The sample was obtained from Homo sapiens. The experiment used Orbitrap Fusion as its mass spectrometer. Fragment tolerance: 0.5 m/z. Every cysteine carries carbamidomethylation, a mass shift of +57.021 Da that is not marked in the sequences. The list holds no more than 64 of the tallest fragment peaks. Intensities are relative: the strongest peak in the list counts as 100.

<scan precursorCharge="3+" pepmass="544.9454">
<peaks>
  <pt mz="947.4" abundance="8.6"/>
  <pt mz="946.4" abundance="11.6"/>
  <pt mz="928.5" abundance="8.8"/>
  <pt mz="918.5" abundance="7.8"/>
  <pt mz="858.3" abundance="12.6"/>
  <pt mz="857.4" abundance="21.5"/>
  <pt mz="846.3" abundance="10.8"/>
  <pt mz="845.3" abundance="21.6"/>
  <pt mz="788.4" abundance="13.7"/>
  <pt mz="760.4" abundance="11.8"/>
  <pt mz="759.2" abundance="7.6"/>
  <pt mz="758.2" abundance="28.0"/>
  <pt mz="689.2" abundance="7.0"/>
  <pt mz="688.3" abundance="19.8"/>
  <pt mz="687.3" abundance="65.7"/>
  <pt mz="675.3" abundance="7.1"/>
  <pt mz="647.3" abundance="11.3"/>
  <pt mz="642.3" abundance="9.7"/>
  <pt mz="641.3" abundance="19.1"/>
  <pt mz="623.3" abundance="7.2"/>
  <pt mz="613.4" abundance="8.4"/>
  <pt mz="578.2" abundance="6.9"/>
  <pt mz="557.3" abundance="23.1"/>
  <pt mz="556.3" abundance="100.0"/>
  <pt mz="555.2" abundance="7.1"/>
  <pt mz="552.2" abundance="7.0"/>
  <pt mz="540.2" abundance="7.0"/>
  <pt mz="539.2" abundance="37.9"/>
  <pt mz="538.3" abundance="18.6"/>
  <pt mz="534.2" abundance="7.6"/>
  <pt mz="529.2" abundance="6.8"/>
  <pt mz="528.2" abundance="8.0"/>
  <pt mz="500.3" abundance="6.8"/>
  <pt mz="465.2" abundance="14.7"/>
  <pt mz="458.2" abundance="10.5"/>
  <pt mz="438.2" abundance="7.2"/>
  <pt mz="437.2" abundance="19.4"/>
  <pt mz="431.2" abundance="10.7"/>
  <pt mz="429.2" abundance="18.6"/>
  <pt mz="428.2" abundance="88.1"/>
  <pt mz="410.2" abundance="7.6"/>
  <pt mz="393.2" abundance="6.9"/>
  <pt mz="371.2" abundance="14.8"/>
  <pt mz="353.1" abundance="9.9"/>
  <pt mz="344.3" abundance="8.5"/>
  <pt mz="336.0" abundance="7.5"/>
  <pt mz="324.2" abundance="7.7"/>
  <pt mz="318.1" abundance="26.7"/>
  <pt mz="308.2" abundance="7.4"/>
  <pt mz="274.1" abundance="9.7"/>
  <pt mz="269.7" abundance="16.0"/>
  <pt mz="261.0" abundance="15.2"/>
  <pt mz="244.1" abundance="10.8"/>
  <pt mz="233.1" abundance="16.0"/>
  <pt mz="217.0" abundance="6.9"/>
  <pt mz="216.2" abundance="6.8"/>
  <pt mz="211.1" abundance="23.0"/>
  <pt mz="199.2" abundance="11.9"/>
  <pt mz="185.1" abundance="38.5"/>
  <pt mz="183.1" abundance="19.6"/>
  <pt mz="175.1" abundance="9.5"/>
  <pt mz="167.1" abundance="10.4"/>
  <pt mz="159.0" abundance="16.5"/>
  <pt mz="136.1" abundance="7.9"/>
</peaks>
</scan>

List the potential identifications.
LPLPYGFSAMQGWR(+10)
Conf.: almost certain, 99%
Lower-ranked matches: none found

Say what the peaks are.
136.1 = imm. Y | 159.0 = imm. W | 167.1 = y1-18 | 183.1 = a2 | 185.1 = y1 | 211.1 = b2 | 324.2 = b3 | 344.3 = y5^2 | 353.1 = y2-18 | 371.2 = y2 | 410.2 = y3-18 | 428.2 = y3 | 429.2 = y3 M+1 | 538.3 = y4-18 | 556.3 = y4 | 557.3 = y4 M+1 | 641.3 = b6 | 642.3 = b6 M+1 | 687.3 = y5 | 688.3 = y5 M+1 | 758.2 = y6 | 759.2 = y6 M+1 | 760.4 = y13^2 | 788.4 = b7 | 845.3 = y7 | 846.3 = y7 M+1 | 928.5 = b9-18 | 946.4 = b9 | 947.4 = b9 M+1

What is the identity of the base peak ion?
At m/z 556.3: y4, corresponding to the last 4 residues (QGWR), charge 1+.

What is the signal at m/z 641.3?
m/z 641.3 is identified as b6, representing the first 6 residues (LPLPYG), charge 1+.

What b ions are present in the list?
b2, b3, b6, b7 and b9.